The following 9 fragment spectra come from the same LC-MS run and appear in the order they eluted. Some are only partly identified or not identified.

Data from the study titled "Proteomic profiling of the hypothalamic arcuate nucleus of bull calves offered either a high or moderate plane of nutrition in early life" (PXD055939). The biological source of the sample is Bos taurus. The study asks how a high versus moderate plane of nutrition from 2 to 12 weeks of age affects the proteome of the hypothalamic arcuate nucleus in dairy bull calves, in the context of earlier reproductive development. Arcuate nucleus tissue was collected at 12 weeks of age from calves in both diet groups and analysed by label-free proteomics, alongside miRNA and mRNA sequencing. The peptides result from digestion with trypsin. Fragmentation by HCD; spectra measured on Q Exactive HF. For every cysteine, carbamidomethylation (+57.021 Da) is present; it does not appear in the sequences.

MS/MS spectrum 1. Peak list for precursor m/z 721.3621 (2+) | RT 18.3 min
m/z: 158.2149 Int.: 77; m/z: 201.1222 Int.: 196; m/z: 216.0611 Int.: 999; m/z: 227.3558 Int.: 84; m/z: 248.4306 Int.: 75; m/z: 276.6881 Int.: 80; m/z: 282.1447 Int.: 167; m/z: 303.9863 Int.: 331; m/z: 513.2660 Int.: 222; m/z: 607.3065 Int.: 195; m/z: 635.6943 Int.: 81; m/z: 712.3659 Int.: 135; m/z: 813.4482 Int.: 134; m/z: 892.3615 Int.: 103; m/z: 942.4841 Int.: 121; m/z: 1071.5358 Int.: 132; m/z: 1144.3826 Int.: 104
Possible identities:
1. EVAAEETAKPGPDK	90%
Calculated mass: 1440.7096 Da
Matched intensity: 40%
Neutral mass: 1440.710 Da
Annotation: 201.1222 = a2 | 282.1447 = b3-H2O | 513.2660 = y5 | 607.3065 = y12^2 | 712.3659 = precursor-H2O^2 | 813.4482 = y8 | 942.4841 = y9 | 1071.5358 = y10

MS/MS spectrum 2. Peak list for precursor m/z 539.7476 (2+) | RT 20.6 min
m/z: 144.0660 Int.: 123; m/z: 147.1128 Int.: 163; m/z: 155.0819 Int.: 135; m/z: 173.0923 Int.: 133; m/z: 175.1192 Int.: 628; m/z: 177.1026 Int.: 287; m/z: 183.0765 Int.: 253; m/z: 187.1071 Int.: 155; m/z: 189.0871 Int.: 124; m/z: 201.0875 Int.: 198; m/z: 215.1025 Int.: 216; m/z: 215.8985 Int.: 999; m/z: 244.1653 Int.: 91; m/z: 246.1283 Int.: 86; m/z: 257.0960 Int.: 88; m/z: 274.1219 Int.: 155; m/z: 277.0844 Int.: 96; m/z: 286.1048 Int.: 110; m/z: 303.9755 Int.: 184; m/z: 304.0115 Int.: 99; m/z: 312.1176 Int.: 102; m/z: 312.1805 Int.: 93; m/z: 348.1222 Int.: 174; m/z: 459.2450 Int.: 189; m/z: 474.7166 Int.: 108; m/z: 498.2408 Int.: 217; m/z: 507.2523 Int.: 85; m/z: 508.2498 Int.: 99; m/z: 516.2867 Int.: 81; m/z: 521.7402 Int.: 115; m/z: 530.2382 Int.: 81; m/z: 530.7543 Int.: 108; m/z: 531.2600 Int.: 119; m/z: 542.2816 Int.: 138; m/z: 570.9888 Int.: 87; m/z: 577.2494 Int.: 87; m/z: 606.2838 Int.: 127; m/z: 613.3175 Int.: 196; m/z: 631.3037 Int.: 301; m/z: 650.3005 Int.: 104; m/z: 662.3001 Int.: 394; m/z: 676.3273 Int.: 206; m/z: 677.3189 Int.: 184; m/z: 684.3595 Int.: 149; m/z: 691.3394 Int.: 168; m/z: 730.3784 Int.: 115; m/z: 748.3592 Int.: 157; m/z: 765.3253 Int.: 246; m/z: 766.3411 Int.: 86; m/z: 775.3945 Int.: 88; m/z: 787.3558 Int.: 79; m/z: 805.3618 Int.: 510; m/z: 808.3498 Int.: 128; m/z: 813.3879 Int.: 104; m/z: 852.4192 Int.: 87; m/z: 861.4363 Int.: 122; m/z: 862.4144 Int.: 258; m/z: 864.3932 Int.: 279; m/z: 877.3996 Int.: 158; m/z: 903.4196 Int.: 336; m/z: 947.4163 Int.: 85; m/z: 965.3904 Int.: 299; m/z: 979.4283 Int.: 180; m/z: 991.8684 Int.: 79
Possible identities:
1. EAEAAM[Oxidation]FHR selected as M+1	90%
Calculated mass: 1076.4709 Da
Matched intensity: 25%
Neutral mass: 1077.481 Da (M+1 peak)
Annotation: 173.0923 = a2 | 175.1192 = y1 | 183.0765 = b2-H2O | 201.0875 = b2 | 312.1176 = b3-H2O | 312.1805 = y2 | 459.2450 = y3 | 474.7166 = y8^2 | 530.2382 = precursor-H2O^2 | 542.2816 = y4-CH4SO | 606.2838 = y4 | 613.3175 = y5-CH4SO | 677.3189 = y5 | 684.3595 = y6-CH4SO | 748.3592 = y6 | 877.3996 = y7

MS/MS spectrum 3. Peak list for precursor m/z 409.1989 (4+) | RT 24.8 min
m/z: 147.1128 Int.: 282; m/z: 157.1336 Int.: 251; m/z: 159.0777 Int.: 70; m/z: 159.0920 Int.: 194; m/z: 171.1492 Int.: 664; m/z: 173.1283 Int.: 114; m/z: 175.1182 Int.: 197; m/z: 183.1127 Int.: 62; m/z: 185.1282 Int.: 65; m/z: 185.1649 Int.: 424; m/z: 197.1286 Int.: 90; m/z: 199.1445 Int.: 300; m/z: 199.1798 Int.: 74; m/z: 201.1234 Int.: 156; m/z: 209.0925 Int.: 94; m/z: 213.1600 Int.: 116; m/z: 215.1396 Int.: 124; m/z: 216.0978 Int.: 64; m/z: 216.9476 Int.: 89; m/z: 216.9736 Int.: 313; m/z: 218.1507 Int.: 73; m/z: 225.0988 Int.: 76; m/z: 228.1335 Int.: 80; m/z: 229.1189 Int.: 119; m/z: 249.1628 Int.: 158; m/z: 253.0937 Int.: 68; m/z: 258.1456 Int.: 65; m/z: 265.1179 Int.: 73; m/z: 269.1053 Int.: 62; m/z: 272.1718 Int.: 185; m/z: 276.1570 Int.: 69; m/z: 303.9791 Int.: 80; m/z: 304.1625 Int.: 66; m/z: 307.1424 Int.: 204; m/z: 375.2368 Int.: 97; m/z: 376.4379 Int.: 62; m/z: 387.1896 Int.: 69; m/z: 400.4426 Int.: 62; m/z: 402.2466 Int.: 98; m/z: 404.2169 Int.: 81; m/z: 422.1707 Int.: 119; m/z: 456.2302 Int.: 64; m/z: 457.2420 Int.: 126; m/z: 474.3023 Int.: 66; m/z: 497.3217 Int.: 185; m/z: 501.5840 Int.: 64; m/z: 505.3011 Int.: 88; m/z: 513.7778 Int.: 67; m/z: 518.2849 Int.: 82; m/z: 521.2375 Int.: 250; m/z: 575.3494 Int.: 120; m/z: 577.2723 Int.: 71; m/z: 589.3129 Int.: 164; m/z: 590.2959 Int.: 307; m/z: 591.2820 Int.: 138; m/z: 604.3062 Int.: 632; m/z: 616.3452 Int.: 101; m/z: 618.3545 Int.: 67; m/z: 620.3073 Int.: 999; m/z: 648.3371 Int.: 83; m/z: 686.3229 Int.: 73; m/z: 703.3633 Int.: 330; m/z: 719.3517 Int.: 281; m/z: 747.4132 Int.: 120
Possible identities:
1. MHDSHLSAEEPKPR	90%
Calculated mass: 1632.7678 Da
Matched intensity: 12%
Neutral mass: 1632.766 Da
Annotation: 175.1182 = y1 | 249.1628 = y4^2 | 269.1053 = b2 | 272.1718 = y2 | 276.1570 = y7^3 | 376.4379 = y13^4 | 457.2420 = y8^2 | 497.3217 = y4 | 501.5840 = y13^3 | 513.7778 = y9^2

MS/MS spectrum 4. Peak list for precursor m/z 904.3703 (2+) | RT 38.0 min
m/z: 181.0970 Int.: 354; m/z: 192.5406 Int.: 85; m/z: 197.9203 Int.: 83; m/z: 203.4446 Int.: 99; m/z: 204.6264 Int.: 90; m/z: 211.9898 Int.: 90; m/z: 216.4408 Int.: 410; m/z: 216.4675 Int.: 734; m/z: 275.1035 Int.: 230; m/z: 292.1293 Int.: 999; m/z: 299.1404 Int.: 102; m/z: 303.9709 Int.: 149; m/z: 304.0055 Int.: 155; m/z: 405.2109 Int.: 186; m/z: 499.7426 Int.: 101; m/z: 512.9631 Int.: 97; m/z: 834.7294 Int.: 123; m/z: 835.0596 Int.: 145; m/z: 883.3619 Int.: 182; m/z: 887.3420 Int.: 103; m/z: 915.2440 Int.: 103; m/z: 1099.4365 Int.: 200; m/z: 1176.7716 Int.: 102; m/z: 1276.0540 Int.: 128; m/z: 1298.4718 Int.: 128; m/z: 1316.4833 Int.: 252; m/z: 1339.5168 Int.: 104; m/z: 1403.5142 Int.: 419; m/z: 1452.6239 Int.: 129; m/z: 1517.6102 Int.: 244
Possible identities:
1. YQLSGCSEDSCLNM[Oxidation]K	90%
Calculated mass: 1806.7223 Da
Matched intensity: 43%
Neutral mass: 1806.726 Da
Annotation: 275.1035 = b2-NH3 | 292.1293 = b2 | 405.2109 = b3 | 883.3619 = y7 | 1099.4365 = y9 | 1298.4718 = y11-H2O | 1316.4833 = y11 | 1339.5168 = y12-CH4SO | 1403.5142 = y12

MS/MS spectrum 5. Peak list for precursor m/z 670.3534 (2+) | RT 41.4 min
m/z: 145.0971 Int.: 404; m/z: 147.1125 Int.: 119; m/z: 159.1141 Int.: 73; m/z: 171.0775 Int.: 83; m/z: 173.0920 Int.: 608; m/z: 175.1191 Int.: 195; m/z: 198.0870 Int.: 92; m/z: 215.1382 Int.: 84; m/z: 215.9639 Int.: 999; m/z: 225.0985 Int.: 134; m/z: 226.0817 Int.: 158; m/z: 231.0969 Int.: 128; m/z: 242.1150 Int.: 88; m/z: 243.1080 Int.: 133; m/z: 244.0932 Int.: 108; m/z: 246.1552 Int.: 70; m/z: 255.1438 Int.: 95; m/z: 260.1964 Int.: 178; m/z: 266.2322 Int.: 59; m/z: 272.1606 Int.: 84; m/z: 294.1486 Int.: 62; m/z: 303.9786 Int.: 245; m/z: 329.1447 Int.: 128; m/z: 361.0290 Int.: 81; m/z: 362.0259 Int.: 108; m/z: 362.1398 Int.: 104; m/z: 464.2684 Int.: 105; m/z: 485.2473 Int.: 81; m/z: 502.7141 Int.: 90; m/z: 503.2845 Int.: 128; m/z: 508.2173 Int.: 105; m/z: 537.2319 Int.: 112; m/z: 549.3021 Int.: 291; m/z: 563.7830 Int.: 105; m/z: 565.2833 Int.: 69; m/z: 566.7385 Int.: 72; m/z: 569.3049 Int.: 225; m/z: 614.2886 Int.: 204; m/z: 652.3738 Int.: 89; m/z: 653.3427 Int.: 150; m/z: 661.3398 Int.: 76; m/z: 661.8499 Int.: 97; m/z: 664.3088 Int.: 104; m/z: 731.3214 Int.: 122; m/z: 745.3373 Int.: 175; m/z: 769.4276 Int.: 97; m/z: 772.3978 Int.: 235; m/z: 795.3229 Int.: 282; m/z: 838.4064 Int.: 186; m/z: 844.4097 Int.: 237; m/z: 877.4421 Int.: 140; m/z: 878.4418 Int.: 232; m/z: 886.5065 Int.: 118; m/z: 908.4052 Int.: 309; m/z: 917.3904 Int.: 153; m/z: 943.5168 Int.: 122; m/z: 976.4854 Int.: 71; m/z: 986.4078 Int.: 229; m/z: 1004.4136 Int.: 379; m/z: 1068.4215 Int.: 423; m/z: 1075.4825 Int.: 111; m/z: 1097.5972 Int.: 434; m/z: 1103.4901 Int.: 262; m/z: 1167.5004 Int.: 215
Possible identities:
1. QNPGGAVNVGADIK	90%
Calculated mass: 1338.6892 Da
Matched intensity: 19%
Neutral mass: 1338.692 Da
Annotation: 147.1125 = y1 | 225.0985 = b2-H2O | 226.0817 = b2-NH3 | 243.1080 = b2 | 260.1964 = y2 | 503.2845 = y5 | 508.2173 = b6-NH3 | 549.3021 = y12^2 | 661.3398 = precursor-H2O^2 | 661.8499 = precursor-NH3^2 | 886.5065 = y9 | 943.5168 = y10 | 1097.5972 = y12

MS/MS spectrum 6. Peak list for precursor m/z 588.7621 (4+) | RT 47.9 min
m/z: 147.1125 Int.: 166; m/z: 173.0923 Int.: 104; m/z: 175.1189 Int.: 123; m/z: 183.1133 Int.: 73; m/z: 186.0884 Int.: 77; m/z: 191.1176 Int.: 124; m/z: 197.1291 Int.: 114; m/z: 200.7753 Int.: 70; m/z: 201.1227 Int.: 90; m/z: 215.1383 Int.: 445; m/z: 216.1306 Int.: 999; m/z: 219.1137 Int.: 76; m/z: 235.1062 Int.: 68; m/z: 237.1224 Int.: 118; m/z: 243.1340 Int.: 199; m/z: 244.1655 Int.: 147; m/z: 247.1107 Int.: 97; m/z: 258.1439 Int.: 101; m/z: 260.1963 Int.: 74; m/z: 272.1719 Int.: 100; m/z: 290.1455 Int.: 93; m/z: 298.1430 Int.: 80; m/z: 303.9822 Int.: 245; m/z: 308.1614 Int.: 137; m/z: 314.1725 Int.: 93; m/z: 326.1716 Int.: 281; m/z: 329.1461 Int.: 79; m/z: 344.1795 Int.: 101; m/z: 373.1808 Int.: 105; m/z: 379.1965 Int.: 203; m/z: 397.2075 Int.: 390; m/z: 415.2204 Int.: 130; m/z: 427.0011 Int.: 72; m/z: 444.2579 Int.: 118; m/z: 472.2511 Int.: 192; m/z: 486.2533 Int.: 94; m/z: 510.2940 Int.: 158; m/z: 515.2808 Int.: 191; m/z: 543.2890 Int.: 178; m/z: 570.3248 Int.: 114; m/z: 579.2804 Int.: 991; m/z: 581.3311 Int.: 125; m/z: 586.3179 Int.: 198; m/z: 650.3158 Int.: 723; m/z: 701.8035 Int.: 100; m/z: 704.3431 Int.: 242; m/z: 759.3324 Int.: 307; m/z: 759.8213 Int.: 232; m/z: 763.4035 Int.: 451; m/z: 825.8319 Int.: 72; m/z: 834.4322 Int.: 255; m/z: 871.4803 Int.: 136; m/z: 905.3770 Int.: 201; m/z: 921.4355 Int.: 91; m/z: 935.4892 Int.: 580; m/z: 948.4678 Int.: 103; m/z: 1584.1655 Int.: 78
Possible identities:
1. RESVASGDDRAEEDMDEALEK	90%
Calculated mass: 2351.0183 Da
Matched intensity: 16%
Neutral mass: 2351.019 Da
Annotation: 147.1125 = y1 | 258.1439 = y2-H2O | 344.1795 = b7^2 | 373.1808 = b3 | 444.2579 = a4 | 472.2511 = b4 | 543.2890 = b5 | 701.8035 = b13^2 | 704.3431 = y6 | 759.3324 = b14^2 | 905.3770 = y16^2
Likely co-fragmented peptide: EITALAPSTM[Oxidation]K (2+), giving 243.1340 = b2 | 415.2204 = b4 | 579.2804 = y5 | 650.3158 = y6 | 763.4035 = y7 | 935.4892 = y9

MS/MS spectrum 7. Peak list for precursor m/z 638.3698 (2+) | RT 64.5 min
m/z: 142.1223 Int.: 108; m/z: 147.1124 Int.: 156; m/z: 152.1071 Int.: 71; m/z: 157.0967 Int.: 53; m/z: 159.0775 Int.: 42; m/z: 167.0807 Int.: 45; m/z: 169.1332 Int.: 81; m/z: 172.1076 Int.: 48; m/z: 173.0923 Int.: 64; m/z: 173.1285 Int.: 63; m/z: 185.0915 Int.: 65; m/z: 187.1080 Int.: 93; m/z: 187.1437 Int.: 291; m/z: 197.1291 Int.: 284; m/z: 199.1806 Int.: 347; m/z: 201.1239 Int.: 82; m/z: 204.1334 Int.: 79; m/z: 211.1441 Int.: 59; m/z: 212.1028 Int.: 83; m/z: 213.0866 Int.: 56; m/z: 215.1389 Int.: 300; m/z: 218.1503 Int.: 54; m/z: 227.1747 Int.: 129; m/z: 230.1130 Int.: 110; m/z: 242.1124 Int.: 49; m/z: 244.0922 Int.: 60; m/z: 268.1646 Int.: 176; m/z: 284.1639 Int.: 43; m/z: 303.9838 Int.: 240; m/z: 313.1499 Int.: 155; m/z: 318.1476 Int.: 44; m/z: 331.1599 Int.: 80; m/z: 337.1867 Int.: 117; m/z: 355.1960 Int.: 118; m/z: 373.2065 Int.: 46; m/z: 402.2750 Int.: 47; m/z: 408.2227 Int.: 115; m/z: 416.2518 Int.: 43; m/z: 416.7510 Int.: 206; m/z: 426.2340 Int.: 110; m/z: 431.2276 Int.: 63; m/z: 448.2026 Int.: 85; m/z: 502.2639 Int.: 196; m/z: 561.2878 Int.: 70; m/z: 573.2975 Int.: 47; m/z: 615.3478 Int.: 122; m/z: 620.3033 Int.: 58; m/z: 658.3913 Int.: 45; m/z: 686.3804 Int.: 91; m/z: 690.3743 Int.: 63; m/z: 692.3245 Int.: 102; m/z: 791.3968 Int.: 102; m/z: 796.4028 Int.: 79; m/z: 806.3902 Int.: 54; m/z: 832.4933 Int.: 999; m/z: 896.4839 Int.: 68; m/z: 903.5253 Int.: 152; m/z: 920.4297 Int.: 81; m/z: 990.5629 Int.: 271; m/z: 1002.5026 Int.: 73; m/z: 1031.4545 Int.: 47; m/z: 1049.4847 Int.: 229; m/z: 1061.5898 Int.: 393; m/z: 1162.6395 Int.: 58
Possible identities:
1. LTASAPGYLAIAK	99%
Calculated mass: 1274.7234 Da
Matched intensity: 59%
Neutral mass: 1274.725 Da
Annotation: 147.1124 = y1 | 159.0775 = internal-AS | 173.0923 = internal-TA | 187.1437 = a2 | 197.1291 = b2-H2O | 201.1239 = y2-NH3 | 212.1028 = internal-ASA-H2O | 215.1389 = b2 | 218.1503 = y2 | 230.1130 = internal-ASA | 268.1646 = b3-H2O | 313.1499 = internal-SAPG | 331.1599 = internal-TASA | 355.1960 = b4-H2O | 373.2065 = b4 | 402.2750 = y4 | 416.7510 = y8^2 | 426.2340 = b5-H2O | 431.2276 = internal-PGYL | 502.2639 = internal-PGYLA | 615.3478 = internal-PGYLAI | 832.4933 = y8 | 903.5253 = y9 | 990.5629 = y10 | 1061.5898 = y11 | 1162.6395 = y12
Likely co-fragmented peptide: LIEEVMIGEDK (2+), giving 227.1747 = b2 | 448.2026 = y4 | 561.2878 = y5 | 692.3245 = y6 | 791.3968 = y7 | 1049.4847 = y9

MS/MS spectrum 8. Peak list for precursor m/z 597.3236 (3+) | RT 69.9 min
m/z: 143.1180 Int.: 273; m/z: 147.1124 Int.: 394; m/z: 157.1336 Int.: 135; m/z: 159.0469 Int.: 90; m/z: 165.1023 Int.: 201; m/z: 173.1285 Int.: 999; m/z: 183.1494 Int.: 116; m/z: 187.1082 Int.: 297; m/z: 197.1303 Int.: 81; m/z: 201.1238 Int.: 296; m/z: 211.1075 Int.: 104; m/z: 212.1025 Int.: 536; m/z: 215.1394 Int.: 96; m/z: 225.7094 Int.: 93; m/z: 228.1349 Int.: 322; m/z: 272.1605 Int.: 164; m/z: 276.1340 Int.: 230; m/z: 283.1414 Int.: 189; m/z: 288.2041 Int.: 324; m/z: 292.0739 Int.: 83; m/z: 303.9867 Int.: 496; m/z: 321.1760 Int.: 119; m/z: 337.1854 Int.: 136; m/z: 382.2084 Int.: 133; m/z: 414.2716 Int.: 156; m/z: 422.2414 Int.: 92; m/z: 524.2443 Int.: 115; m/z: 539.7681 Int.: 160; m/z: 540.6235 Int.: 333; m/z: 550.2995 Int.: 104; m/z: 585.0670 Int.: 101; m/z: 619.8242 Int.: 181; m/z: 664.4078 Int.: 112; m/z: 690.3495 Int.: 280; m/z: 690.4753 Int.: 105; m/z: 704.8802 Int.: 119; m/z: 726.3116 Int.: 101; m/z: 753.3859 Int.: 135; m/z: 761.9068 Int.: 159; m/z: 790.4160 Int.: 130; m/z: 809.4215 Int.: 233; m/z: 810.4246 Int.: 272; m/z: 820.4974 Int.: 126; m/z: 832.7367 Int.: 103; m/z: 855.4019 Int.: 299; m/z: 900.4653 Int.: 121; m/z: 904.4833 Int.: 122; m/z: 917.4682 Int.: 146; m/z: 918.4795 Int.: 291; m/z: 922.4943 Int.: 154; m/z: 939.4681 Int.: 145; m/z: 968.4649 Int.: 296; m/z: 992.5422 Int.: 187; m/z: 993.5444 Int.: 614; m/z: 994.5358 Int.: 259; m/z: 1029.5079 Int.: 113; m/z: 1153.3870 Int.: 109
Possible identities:
1. GIPNAVISVEGVNHDIR	90%
Calculated mass: 1788.9482 Da
Matched intensity: 16%
Neutral mass: 1788.949 Da
Annotation: 143.1180 = a2 | 288.2041 = y2 | 382.2084 = b4 | 540.6235 = y15^3 | 619.8242 = y11^2 | 704.8802 = y13^2 | 761.9068 = y14^2 | 810.4246 = y7 | 939.4681 = y8

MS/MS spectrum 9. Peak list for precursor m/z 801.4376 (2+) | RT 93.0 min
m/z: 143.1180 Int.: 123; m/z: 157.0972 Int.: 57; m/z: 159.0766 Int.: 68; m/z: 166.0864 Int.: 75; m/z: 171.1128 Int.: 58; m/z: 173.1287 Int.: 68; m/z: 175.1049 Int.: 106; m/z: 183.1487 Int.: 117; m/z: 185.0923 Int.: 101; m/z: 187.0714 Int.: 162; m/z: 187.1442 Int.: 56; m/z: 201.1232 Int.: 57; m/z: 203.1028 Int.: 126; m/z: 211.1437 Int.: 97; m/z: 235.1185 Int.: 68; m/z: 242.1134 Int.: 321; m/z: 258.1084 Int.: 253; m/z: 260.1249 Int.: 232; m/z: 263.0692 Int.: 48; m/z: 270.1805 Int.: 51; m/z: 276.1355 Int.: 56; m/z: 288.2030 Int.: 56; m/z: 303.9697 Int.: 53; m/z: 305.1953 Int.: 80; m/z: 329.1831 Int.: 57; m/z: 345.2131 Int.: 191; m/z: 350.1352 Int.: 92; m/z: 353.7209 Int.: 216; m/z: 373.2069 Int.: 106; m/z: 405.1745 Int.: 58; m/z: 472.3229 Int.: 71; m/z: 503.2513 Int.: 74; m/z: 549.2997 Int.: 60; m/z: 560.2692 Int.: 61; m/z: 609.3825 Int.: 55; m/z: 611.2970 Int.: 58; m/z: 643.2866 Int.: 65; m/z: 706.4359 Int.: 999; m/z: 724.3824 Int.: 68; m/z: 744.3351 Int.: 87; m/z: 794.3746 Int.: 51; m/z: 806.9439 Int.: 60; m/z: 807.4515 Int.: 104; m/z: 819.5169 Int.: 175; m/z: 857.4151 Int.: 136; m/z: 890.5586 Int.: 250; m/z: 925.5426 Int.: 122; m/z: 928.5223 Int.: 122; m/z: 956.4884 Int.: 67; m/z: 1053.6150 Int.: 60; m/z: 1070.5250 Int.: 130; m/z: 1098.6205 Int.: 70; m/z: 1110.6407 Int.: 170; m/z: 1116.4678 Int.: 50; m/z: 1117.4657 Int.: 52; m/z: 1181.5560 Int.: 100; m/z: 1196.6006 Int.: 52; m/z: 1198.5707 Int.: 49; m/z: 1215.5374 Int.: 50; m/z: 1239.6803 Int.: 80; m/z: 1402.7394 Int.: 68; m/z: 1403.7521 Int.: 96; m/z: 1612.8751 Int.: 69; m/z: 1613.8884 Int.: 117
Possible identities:
1. GAVFEGLGNVAAVELR	60%
Neutral mass: 1600.861 Da
Annotation: 288.2030 = y2 | 928.5223 = y9 | 1098.6205 = y11
Likely co-fragmented peptide: TTGIVM[Oxidation]DSGDGVTHTVPIYEGYALPHAILR (4+), giving 203.1028 = b2 | 260.1249 = b3 | 373.2069 = b4 | 472.3229 = y4 | 609.3825 = y5 | 706.4359 = y6 | 819.5169 = y7 | 890.5586 = y8 | 1053.6150 = y9 | 1110.6407 = y10 | 1239.6803 = y11 | 1402.7394 = y12 | 1612.8751 = y14